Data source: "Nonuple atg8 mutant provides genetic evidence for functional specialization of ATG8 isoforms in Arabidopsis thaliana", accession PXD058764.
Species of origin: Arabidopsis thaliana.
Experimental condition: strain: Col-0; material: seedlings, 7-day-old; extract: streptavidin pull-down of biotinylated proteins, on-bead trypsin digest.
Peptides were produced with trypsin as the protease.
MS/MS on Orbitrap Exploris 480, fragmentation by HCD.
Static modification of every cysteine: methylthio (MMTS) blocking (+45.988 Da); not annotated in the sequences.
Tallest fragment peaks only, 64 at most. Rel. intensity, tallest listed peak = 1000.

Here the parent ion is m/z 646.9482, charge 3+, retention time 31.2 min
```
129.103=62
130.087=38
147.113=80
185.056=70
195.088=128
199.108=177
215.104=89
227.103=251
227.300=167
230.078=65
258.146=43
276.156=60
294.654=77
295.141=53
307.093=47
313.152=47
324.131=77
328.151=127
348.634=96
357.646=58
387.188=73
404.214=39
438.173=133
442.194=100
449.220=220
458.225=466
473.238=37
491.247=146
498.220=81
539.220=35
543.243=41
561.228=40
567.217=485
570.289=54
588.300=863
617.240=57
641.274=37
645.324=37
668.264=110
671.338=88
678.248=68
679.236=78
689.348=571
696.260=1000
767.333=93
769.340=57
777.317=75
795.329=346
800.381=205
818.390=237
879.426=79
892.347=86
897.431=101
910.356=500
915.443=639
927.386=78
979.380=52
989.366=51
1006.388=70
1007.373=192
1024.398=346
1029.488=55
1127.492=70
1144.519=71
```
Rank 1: HGENEEVDNPETPSQEK
How sure: 99%
Modifications: none
Formula: C78H119N23O35
Monoisotopic mass: 1937.8239 Da
Backbone bonds with an ion: 15 of 16
Residues the ladder does not order: H1-G2
Ions assigned:
ion	m/z
y(1)	147.113
y(2)	276.156
y(3)	404.214
y(4)	491.247
y(5)	588.300
y(5)++	294.654
y(6)	689.348
y(7)	818.390
y(8)	915.443
y(8)++	458.225
y(9)	1029.488
y(10)	1144.519
b(2)	195.088
b(3)	324.131
b(4)	438.173
b(5)	567.217
b(6)	696.260
b(6)++	348.634
b(7)	795.329
b(8)	910.356
b(9)	1024.398
b(10)++	561.228
y(1)-H2O	129.103
y(1)-NH3	130.087
y(2)-H2O	258.146
y(3)-NH3	387.188
y(4)-H2O	473.238
y(5)-H2O	570.289
y(6)-H2O	671.338
y(7)-H2O	800.381
y(8)-H2O	897.431
y(8)-H2O++	449.220
y(10)-NH3	1127.492
b(6)-H2O	678.248
b(6)-NH3	679.236
b(7)-H2O	777.317
b(8)-H2O	892.347
b(9)-H2O	1006.388
b(9)-NH3	1007.373
b(11)-NH3++	617.240
a(5)	539.220
a(6)	668.264
a(7)	767.333
p-NH3+++	641.274
internal TP	199.108
internal VD	215.104
internal PE	227.103
internal DN	230.078
internal PSQ-H2O	295.141
internal PSQ	313.152
internal PET	328.151
internal NPET	442.194